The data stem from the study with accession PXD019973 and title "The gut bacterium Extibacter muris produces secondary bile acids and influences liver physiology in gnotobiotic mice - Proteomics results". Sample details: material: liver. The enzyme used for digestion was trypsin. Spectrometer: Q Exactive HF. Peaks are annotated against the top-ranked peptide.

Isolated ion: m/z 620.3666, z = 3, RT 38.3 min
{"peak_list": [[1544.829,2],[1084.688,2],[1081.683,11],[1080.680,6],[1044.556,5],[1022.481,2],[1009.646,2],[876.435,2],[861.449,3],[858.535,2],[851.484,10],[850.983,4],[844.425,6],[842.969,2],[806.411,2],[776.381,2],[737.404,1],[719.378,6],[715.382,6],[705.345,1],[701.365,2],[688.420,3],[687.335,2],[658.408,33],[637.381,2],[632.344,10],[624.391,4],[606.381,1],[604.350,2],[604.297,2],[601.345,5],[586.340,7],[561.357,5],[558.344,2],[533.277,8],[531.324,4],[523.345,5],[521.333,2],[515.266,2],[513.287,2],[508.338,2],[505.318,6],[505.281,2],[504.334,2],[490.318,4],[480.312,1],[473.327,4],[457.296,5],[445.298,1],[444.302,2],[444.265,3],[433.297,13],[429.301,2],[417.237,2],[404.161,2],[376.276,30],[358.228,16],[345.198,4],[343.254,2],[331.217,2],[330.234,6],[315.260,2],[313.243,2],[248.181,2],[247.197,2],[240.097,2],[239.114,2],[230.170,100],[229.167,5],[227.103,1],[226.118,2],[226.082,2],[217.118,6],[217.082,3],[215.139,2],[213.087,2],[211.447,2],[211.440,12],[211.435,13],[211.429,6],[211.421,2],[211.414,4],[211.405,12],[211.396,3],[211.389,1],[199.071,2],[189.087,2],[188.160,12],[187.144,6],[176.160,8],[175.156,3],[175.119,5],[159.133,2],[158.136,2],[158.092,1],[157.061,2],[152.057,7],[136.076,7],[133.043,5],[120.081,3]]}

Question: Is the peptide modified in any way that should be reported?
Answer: Yes. Modification list: a TMT 6/10/11-plex tag on the N-terminus, a TMT 6/10/11-plex tag on K6 and a TMT 6/10/11-plex tag on K11.

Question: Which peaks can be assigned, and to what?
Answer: 376.276 [y1]; 433.297 [y2]; 504.334 [y3]; 561.357 [y4]; 658.408 [y5]; 508.338 [y6^2]; 637.381 [y8^2]; 358.228 [b1]; 457.296 [b2]; 586.340 [b3]; 715.382 [b4]; 844.425 [b5]; 601.345 [b6^2]; 330.234 [a1]; 429.301 [a2]; 558.344 [a3]; 226.118 [internal PGA]; 230.170 [intact tag]

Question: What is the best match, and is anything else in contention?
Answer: {"[+229.1629]-QVEEEK[+229.1629]PGAGK[+229.1629]": 0.99}

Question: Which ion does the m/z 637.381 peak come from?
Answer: At m/z 637.381 the ion is y8^2, which denotes the last 8 residues (EEKPGAGK), charge 2+.

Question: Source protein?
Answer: Spartin (Spart, Q8R1X6), residues 658 to 668.